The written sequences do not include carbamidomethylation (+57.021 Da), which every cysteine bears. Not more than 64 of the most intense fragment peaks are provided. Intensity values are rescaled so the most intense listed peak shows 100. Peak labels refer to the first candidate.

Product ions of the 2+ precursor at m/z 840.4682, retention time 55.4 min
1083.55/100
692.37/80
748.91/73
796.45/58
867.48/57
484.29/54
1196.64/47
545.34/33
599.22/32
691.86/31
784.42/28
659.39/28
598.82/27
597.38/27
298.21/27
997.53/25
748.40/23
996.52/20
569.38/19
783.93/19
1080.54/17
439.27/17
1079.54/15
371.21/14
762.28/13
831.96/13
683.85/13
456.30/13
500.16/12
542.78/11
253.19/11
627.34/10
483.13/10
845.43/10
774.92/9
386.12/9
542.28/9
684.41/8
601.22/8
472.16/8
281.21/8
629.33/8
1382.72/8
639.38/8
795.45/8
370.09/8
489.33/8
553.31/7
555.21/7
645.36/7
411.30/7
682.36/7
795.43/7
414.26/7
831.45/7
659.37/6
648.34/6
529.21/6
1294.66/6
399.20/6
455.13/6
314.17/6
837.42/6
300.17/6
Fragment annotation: 545.34 y5, 659.39 y6 +N, 796.45 y7 +H, 867.48 y8 +A, 996.52 y9 +E, 1083.55 y10 +S, 542.28 y10^2, 1196.64 y11 +L, 598.82 y11^2, 1382.72 y12 +W, 691.86 y12^2, 748.40 y13^2 +L, 783.93 y14^2 +A, 298.21 b3 +IAL, 484.29 b4 +W, 597.38 b5 +L, 684.41 b6 +S, 774.92 y14-H2O^2, 795.45 b7-H2O, 456.30 a4, 569.38 a5, 831.45 precursor-H2O^2, 831.96 precursor-NH3^2, 300.17 internal LW, 371.21 internal ALW, 542.78 y10^2 isotope, 784.42 y14^2 isotope
Candidate peptides:
1. IALWLSEAHNGTIVR | 99%
PTMs: none | Theoretical neutral mass: 1678.9155 Da | Precursor mass error: +3.8 ppm | Explained intensity: 58% | Cleavages seen: 10 of 14 | Observed mass: 1678.922 Da | Order taken from the database: G11-R15

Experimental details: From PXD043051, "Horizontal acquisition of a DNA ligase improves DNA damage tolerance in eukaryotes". The sample is from Adineta vaga. Sample conditions: material: whole animal soluble protein extract. The digestion used trypsin. MS instrument: timsTOF Pro.